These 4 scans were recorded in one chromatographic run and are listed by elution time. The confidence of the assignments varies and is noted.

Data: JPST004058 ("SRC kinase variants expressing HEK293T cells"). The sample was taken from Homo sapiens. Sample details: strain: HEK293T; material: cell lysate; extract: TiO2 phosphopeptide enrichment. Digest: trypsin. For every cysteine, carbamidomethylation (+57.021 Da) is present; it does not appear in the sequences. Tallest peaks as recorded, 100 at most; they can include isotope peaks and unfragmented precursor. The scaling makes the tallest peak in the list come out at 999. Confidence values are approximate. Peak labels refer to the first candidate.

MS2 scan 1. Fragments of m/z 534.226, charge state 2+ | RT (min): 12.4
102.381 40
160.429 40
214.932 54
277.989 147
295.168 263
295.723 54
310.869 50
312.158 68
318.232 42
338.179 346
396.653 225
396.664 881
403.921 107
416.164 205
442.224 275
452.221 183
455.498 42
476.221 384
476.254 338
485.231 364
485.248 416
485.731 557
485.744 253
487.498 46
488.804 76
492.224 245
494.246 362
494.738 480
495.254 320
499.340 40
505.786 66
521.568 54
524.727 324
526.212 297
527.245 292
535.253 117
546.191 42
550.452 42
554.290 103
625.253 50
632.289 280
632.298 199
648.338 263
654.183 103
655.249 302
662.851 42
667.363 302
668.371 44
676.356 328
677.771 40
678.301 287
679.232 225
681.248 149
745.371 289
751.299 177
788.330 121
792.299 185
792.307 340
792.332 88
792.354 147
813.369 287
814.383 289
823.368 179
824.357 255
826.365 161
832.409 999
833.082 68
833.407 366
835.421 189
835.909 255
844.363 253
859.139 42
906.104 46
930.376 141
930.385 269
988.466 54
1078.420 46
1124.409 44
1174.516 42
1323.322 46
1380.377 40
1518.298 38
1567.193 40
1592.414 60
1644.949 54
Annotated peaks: 492.224 (y(4)), 930.385 (y(8)), 338.179 (b(3)), 792.299 (b(7)), 396.653 (b(7)++), 632.289 (y(6)-H3PO4), 745.371 (y(7)-H3PO4), 832.409 (y(8)-H3PO4), 823.368 (b(8)-H3PO4), 485.231 (p-H3PO4++), 833.407 (y(8)-H3PO4 M+1)
Likeliest peptide: HSLAS(ph)TDEK
ID confidence: 0.90
Close rivals: HSLAST(ph)DEK (confidence 0.05)
The fragments leave the site open.
Formula: C40H67N12O20P | Source protein: Prolow-density lipoprotein receptor-related protein 1 (LRP1, Q07954)

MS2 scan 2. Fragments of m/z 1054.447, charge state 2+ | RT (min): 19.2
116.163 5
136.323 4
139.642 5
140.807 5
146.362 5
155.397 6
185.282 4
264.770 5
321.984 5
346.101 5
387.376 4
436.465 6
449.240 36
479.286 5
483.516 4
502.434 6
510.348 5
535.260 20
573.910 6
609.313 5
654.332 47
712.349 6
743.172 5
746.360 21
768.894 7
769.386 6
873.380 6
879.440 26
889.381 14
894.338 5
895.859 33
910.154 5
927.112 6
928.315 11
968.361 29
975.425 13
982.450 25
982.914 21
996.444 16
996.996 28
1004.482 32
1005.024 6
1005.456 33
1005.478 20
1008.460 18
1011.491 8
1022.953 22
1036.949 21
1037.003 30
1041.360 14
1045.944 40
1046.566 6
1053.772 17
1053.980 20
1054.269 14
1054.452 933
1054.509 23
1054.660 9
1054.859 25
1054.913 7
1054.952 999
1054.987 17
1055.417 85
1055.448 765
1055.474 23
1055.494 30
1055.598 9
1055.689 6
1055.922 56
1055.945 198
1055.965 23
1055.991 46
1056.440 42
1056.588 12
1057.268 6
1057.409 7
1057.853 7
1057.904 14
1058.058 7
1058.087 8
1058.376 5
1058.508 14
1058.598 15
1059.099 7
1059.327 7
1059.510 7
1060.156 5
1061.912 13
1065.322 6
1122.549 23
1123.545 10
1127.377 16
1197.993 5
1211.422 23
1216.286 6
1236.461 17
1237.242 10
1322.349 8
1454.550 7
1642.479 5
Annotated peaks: 449.240 (y(5)), 975.425 (y(9)), 1454.550 (y(13)), 654.332 (b(5)), 879.440 (b(7)), 1211.422 (y(11)-H2O), 1122.549 (b(10)-H3PO4), 1005.456 (p-H3PO4++), 1045.944 (p-NH3++), 1123.545 (b(10)-H3PO4 M+1)
Likeliest peptide: FIHQQPQSS(ph)SPVY(ph)GSSAK
ID confidence: 0.40
Close rivals: FIHQQPQS(ph)SSPVY(ph)GSSAK (confidence 0.20); FIHQQPQSS(ph)S(ph)PVYGSSAK (confidence 0.10); FIHQQPQSSS(ph)PVY(ph)GSSAK (confidence 0.05); something else (confidence 0.25)
The fragments leave the site open.

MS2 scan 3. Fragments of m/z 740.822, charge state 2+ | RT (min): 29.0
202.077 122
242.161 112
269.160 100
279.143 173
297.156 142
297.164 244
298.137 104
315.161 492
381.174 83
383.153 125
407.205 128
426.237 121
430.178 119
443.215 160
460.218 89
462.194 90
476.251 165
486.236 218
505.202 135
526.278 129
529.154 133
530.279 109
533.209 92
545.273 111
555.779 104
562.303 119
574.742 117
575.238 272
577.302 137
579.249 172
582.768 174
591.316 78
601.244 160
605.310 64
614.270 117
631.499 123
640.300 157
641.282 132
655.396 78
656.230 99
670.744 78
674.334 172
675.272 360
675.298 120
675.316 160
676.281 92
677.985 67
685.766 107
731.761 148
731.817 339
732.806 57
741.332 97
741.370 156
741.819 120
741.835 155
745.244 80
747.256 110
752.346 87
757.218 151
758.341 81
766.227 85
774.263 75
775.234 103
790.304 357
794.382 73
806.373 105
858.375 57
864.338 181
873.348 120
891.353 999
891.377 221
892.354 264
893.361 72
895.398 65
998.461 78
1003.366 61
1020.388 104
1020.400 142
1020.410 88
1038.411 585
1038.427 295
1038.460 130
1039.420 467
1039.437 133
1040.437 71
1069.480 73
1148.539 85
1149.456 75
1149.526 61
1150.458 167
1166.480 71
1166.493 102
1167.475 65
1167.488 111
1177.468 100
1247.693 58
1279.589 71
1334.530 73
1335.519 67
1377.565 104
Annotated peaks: 675.272 (y(5)), 790.304 (y(6)), 891.353 (y(7)), 1038.411 (y(8)), 1166.480 (y(9)), 315.161 (b(3)), 806.373 (b(7)), 1334.530 (b(11)), 873.348 (y(7)-H2O), 1020.410 (y(8)-H2O), 1149.456 (y(9)-NH3), 574.742 (y(9)-H2O++), 575.238 (y(9)-NH3++), 675.298 (y(11)-NH3++), 297.156 (b(3)-H2O), 298.137 (b(3)-NH3), 731.817 (p-H2O++), 476.251 (int SIQF), 676.281 (y(5) M+1), 892.354 (y(7) M+1), 893.361 (y(7) M+2), 1039.420 (y(8) M+1), 1167.475 (y(9) M+1)
Likeliest peptide: NSIQFTDGY(ph)EVK
ID confidence: 0.99
Formula: C62H94N15O25P | Source protein: Ribosomal protein S6 kinase alpha-3 (RPS6KA3, P51812)

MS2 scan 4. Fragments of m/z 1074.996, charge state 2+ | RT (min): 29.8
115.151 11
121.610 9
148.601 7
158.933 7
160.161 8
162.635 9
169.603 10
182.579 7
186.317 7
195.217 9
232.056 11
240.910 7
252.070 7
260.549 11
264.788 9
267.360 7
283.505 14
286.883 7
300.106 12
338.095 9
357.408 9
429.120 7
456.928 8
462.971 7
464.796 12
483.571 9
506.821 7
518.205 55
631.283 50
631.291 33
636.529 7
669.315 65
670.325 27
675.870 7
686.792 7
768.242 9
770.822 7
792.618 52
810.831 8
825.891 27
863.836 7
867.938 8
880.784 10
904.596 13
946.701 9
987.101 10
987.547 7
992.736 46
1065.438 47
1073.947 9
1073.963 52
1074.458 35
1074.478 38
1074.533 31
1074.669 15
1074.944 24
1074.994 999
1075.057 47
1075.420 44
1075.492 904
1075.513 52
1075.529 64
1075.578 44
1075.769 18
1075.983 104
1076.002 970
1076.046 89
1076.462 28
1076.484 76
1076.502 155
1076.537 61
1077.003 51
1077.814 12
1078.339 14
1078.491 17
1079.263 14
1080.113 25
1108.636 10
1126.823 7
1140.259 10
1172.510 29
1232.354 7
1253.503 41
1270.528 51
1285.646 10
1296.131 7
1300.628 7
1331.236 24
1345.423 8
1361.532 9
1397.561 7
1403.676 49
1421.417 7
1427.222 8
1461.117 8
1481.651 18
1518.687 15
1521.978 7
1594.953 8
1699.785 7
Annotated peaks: 518.205 (y(3)), 631.283 (y(4)), 1270.528 (y(9)), 669.315 (b(7)), 1403.676 (b(13)), 1518.687 (b(14)), 1253.503 (y(9)-NH3), 1074.994 (p++), 670.325 (b(7) M+1), 1075.492 (p++ M+1)
Likeliest peptide: LGQSDPAPLQHQMDIY(ph)QK
ID confidence: 0.90
Formula: C90H142N25O32PS | Source protein: Transketolase (TKT, P29401)